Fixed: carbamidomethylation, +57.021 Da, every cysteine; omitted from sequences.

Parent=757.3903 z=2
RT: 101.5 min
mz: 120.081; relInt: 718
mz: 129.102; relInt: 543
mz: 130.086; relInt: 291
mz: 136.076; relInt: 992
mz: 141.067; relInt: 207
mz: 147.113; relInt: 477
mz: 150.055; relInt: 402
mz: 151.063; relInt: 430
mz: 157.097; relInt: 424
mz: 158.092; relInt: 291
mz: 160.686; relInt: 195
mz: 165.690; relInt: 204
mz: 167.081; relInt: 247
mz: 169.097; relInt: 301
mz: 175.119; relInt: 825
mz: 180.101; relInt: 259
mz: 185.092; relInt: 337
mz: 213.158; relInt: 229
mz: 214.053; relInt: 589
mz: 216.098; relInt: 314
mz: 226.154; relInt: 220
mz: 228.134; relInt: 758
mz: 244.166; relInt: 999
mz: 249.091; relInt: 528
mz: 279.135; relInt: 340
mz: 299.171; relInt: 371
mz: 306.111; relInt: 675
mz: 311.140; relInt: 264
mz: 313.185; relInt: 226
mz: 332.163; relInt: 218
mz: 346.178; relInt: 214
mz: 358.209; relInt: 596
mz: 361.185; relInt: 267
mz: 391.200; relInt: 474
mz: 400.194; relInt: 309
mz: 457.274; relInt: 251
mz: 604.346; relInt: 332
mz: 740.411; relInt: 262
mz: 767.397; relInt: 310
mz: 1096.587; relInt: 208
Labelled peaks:
ion	m/z
y_1 +K	147.113
y_2 +P	244.166
y_3 +N	358.209
y_4 +V	457.274
y_5 +F	604.346
b_2 +TM[+15.9949]	249.091
b_3 +G	306.111
y_1-H2O	129.102
y_1-NH3	130.086
y_2-H2O	226.154
b_2-CH4SO	185.092
internal-FVN	361.185
internal-NLY	391.200
immonium F	120.081
immonium Y	136.076
Top candidate: TM[+15.9949]GLTNLYFVNPK - confident, 99%
Molecular formula: C69H108N16O20S
Theoretical neutral mass: 1512.7647 Da
Bond coverage: 7 of 12
Protein match: tRNA (cytidine/uridine-2'-O-)-methyltransferase TrmJ (trmJ, B4EZV0)
Measured neutral mass: 1512.766 Da
Order not shown by the fragments: T1-M2, L4-Y8

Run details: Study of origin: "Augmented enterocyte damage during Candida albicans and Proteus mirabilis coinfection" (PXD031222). The study's record names Candida albicans and Proteus mirabilis HI4320. Experimental condition: strain: HI4320; medium: KBM cell culture medium; treatment: none (unconditioned medium); time: 5 h. For digestion, trypsin was used. Instrument used: Q Exactive HF.